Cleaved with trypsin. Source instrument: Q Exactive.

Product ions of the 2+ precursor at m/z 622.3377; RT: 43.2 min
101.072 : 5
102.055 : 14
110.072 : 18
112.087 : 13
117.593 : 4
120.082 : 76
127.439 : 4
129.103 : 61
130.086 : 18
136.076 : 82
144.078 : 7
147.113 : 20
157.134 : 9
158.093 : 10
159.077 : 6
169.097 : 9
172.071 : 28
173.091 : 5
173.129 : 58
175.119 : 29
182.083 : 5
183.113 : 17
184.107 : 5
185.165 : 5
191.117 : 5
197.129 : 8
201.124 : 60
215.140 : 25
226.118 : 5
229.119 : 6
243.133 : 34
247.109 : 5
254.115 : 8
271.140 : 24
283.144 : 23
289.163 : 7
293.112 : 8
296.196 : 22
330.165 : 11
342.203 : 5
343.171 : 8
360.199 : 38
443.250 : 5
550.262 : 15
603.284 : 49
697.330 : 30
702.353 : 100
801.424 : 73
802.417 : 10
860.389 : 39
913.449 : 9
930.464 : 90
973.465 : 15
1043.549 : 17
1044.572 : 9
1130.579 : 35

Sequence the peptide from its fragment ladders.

The precursor sits at m/z 622.3377 with charge 2+, so the neutral mass is 1242.661 Da.

y series, read from the C-terminus, beginning at water plus a proton (19.018):
y1 175.119: +156.101 = R
y ion 289.163: +114.044 = possibly N, or G + G
y ion 360.199: +71.036 = A
y ion 603.284: +243.085 = a mass that would fit D + Q, or E + N, or G + W
y ion 702.353: +99.069 = V
y ion 801.424: +99.071 = V
y ion 930.464: +129.040 = E
y ion 1043.549: +113.085 = L/I
y ion 1130.579: +87.030 = S
What remains between the final y ion and the whole peptide (MH+)? 113.09 = L/I

b series read N-terminus first; origin at a proton (1.007):
b2 201.124: +200.117 = a mass that would fit L/I + S, or T + V
b4 443.250: +242.126 = a mass that would fit E + L/I, or K + N

Result: LSLEVV[gap 243.085]A[gap 114.044]R, incomplete where a mass is shown. Any L could be I.

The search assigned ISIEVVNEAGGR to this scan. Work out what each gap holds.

Gap 243.085 -> NE (243.086)
Gap 114.044 -> GG (114.043)
The whole peptide comes to 1242.657 Da, against 1242.661 measured.

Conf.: 99%
Peak labels:
y7 702.353
y9 930.464
y8 801.424
b2 201.124
a2 173.129
y6 603.284
y4 360.199
y11 1130.579
int IE 243.133
y1 175.119
int IE-CO 215.140
b3-H2O 296.196
b2-H2O 183.113
y10 1043.549
imm E 102.055
imm R-NH3 112.087
int SIE 330.165
y1-NH3 158.093
y4-NH3 343.171
y3 289.163
int EV 229.119
b4 443.250
int IEV 342.203